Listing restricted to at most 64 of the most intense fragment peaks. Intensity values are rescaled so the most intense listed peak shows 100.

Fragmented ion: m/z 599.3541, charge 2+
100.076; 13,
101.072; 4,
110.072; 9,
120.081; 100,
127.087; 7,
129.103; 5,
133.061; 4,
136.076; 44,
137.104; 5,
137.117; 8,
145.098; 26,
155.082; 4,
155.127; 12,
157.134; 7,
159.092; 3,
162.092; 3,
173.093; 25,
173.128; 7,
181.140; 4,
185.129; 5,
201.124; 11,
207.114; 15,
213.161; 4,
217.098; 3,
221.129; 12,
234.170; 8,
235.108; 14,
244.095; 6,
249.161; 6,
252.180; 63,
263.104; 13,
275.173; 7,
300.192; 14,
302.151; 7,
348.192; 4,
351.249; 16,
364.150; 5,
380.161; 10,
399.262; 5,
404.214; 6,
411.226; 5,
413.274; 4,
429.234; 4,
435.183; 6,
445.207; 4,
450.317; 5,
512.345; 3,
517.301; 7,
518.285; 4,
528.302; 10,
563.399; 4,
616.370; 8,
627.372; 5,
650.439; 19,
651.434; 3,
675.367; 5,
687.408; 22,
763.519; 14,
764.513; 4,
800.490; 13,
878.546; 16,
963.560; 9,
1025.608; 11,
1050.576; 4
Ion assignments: 155.127 y1 | 252.180 y2 | 351.249 y3 | 450.317 y4 | 563.399 y5 | 650.439 y6 | 763.519 y7 | 878.546 y8 | 1025.608 y9 | 173.093 b2 | 137.117 y1-H2O | 234.170 y2-H2O | 155.082 b2-H2O | 302.151 b3-H2O | 145.098 a2 | 173.128 int. IS-CO | 201.124 int. IS | 213.161 int. LV | 235.108 int. FD-CO | 263.104 int. FD | 300.192 int. SLV | 364.150 int. TFD | 399.262 int. SLVV | 413.274 int. ISLV | 429.234 int. DISL | 120.081 F immonium
Suggested sequence: ATFDISLVVPK(+8) (99%)
Modified residues: a heavy SILAC label on K11; Monoisotopic mass: 1196.6896 Da; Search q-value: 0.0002; Precursor neutral mass: 1196.694 Da

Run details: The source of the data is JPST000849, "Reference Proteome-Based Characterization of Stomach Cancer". The sample is from Homo sapiens. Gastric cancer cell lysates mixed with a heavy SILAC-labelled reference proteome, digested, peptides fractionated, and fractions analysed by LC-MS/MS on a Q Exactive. Conditions of this sample: strain: SNU-16; material: cells; health: stomach cancer; fraction: fraction 6. Proteins were proteolysed with trypsin. Instrument: Q Exactive (fragmentation by HCD).